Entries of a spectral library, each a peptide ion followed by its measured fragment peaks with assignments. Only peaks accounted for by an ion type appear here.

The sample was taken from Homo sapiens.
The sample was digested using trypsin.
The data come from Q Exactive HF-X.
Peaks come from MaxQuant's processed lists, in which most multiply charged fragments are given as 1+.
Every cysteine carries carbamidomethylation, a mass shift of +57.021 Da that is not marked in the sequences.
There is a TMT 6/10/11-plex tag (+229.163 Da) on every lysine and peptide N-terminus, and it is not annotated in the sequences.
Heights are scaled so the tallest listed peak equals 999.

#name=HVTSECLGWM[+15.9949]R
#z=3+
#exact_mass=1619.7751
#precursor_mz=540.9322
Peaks
102.055, 77 = immonium E
110.071, 60 = immonium H
112.087, 26 = immonium R-NH3
133.043, 139 = immonium C(cam)
158.093, 30 = y(1)-NH3
159.092, 41 = immonium W
175.119, 198 = y(1)
184.119, 33 = b(1)(2+)
230.171, 999 = tag ion
258.157, 37 = y(2)-CH4SO
284.178, 71 = b(3)(2+)
339.235, 74 = a(1)
367.230, 466 = b(1)
438.303, 27 = a(2)
444.237, 34 = y(3)-CH4SO
466.299, 168 = b(2)
501.258, 314 = y(4)-CH4SO
549.336, 104 = b(3)-H2O
565.257, 99 = y(4)
567.347, 73 = b(3)
614.343, 138 = y(5)-CH4SO
636.369, 87 = b(4)-H2O
654.379, 85 = b(4)
755.427, 48 = a(5)
765.411, 51 = b(5)-H2O
774.374, 42 = y(6)-CH4SO
783.422, 63 = b(5)
//
Estimated probability: 98%

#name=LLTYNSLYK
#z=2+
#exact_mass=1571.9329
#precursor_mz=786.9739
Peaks
136.076, 136 = immonium Y
230.171, 999 = tag ion
315.260, 204 = a(1)
343.255, 360 = b(1)
376.277, 342 = y(1)
428.345, 33 = a(2)
456.340, 174 = b(2)
539.342, 163 = y(2)
539.377, 30 = b(3)-H2O
557.388, 123 = b(3)
652.425, 24 = y(3)
739.458, 26 = y(4)
834.494, 29 = b(5)
853.502, 26 = y(5)
921.528, 31 = b(6)
1016.562, 52 = y(6)
//
Estimated probability: 99%